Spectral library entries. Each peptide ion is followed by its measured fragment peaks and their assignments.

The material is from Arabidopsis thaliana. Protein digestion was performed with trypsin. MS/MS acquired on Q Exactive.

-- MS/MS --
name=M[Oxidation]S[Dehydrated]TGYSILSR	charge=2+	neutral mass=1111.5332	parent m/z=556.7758
120.082,29;
129.103,12;
136.076,35 "Y immonium";
158.093,15 "y1-17";
161.039,31;
175.120,53 "y1";
189.034,20;
189.070,37 "a2";
201.125,9 "int. SI";
217.065,29 "b2";
219.150,14;
245.126,19 "y2-17";
247.146,9;
262.152,19 "y2";
272.071,26;
311.083,9;
329.093,29;
347.103,23;
358.210,11 "y3-17";
375.237,28 "y3";
488.321,25 "y4";
534.761,11;
547.772,23 "precursor-18^2+";
575.354,100 "y5";
607.220,8 "b6-18";
625.231,17 "b6";
647.315,11;
710.320,12 "a7";
718.353,17;
738.312,24 "b7";
738.445,29;
739.295,9;
739.427,8;
795.440,90 "y7";
851.403,14 "b8";
852.423,8;
865.421,22;
896.488,83 "y8";
938.443,9;
983.522,11
Posterior probability: 90%

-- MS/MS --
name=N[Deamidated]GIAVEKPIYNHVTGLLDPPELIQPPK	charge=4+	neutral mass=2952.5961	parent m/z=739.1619
120.082,14;
129.103,18 "y1-18";
147.114,11 "y1";
183.150,17 "int. PI-28";
211.145,17 "int. PI";
227.104,11 "int. PE";
240.135,12;
244.167,21 "y2";
258.145,11 "a3";
286.141,29 "b3";
324.156,12 "int. PPE";
326.173,16 "int. LDP";
340.187,14 "int. PEL";
341.220,90 "y3";
357.179,25 "b4";
461.275,35 "y8^2+";
509.803,100 "y9^2+";
582.360,11 "y5";
669.349,14 "b12^2+";
678.391,18;
683.341,42;
695.445,20 "y6";
718.879,12 "b13^2+";
780.359,14;
788.909,12 "b15-18^2+";
797.919,21 "b15^2+";
824.498,18 "y7";
833.416,11;
840.465,16;
854.465,19 "b16^2+";
854.954,19;
893.441,14;
921.546,54 "y8";
923.538,11 "b9";
968.522,44 "b18^2+";
1018.592,21 "y9";
1155.539,21;
1223.647,22;
1224.632,14;
1268.619,19
Posterior probability: 95%

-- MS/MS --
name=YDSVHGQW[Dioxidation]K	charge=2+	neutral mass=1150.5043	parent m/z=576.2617
129.103,10 "y1-18";
130.087,7 "y1-17";
136.076,100 "Y immonium";
143.082,19;
147.113,21 "y1";
159.114,9;
169.098,7;
175.120,28;
213.088,45;
233.093,16;
241.082,40;
251.103,10 "a2";
279.099,52 "b2";
284.125,76;
312.121,47;
344.166,47 "y5^2+";
348.120,25 "b3-18";
365.180,8 "y2";
366.130,25 "b3";
375.240,7;
395.157,10;
437.213,10 "y7^2+";
493.244,7 "y3";
494.731,7 "y8^2+";
503.296,24;
513.749,18;
522.752,39;
550.264,70 "y4";
619.308,10;
632.337,42;
687.323,82 "y5";
706.338,10;
733.389,88;
777.379,7;
804.426,32;
805.415,9;
873.425,18 "y7";
884.426,15;
891.419,7;
988.444,18 "y8"
Posterior probability: 90%

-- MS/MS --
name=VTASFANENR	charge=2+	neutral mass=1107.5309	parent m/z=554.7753
120.081,24 "F immonium";
128.108,29;
129.103,8;
136.077,3;
138.092,5;
145.098,11 "int. TA-28";
147.113,3;
159.076,3 "int. AS";
173.093,9 "int. TA";
173.129,38 "a2";
175.120,10 "y1";
183.114,46 "b2-18";
201.124,32 "b2";
207.113,11 "int. SF-28";
235.108,3 "int. SF";
237.124,3;
242.115,5;
254.151,16 "b3-18";
272.135,4 "y2-17";
289.164,19 "y2";
303.175,3;
306.147,3 "int. ASF";
418.206,5 "y3";
532.253,24 "y4";
603.288,58 "y5";
750.358,42 "y6";
820.369,4 "y7-17";
837.388,70 "y7";
873.386,3;
890.408,4 "y8-18";
908.230,5;
908.424,100 "y8";
910.451,6;
991.460,4 "y9-18";
1009.477,32 "y9"
Posterior probability: 99%